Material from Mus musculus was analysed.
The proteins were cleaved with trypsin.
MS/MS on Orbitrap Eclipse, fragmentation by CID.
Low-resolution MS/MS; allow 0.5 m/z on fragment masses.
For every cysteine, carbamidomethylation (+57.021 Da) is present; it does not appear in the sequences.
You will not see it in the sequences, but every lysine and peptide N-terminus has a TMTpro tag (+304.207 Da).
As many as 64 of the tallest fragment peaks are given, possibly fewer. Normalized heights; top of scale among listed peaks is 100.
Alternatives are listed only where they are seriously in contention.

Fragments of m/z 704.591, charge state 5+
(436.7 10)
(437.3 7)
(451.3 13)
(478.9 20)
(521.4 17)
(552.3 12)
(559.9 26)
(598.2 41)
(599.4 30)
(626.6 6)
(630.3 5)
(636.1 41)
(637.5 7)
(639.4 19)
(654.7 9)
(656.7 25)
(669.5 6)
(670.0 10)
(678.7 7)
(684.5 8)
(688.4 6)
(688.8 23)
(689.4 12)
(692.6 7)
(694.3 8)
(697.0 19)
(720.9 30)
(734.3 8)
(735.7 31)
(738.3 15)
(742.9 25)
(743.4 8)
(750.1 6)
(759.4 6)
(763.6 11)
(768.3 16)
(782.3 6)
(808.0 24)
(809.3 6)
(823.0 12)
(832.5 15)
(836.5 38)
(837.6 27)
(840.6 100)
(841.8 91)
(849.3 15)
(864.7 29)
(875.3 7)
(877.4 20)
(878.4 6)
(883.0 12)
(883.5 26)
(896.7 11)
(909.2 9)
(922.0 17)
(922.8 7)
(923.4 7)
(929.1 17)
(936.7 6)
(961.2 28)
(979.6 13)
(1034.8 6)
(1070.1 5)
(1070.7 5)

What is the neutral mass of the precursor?
The value is 3517.919 Da, the product of (m/z − 1.00728) and 5.

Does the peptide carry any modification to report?
Nope.

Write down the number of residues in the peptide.
Peptide length = 21 residues.

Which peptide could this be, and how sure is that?
TMVVHEKQDDLGKGGNEESTK (99%)

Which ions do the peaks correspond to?
436.7 (b5^2); 451.3 (y1); 552.3 (y2); 598.2 (b10^3); 636.1 (b11^3 or b3); 639.4 (y3); 768.3 (y4); 808.0 (y10^2); 840.6 (y15^3); 864.7 (y11^2); 896.7 (b10^2); 922.0 (y12^2); 929.1 (y17^3); 979.6 (y13^2)

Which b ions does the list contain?
b5 and b10.

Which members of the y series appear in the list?
y1, y2, y3, y4, y10, y11, y12, y13, y15 and y17.

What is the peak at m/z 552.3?
mz=552.3; ion=y2; description=the last 2 residues (TK), charge 1+

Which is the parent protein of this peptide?
Superoxide dismutase [Cu-Zn] (Sod1, P08228), residues 117 to 137.